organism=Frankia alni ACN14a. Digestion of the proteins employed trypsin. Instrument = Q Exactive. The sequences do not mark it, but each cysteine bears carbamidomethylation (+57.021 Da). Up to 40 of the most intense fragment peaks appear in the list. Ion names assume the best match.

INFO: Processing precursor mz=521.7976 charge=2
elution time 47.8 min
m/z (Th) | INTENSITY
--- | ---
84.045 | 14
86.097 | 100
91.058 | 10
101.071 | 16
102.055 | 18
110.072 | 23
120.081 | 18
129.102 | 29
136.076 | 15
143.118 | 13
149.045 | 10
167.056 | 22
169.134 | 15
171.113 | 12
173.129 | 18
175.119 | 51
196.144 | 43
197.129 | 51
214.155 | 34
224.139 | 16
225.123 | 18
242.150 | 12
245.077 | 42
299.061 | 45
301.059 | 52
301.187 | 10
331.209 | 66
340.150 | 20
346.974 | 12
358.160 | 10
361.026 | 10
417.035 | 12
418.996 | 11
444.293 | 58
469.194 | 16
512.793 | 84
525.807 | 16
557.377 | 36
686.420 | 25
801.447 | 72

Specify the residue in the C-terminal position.
The residue is arginine (R).

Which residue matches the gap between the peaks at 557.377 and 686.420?
The step is 129.043; glutamate (E) has residue mass 129.043 and matches it.

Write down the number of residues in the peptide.
9 residues long.

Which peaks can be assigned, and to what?
175.119  y1 +R
331.209  y3 +GV
444.293  y4 +L
557.377  y5 +L
686.420  y6 +E
801.447  y7 +D
242.150  b2 +QL
224.139  b2-H2O
225.123  b2-NH3
340.150  b3-NH3
469.194  b4-NH3
101.071  a1
214.155  a2
512.793  precursor-H2O(2+)
143.118  internal-LG-CO
171.113  internal-LG
245.077  internal-DE
358.160  internal-LDE
84.045  immonium E-H2O
86.097  immonium L/I
102.055  immonium E

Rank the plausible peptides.
QLDELLGVR - very strong

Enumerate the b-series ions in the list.
b2.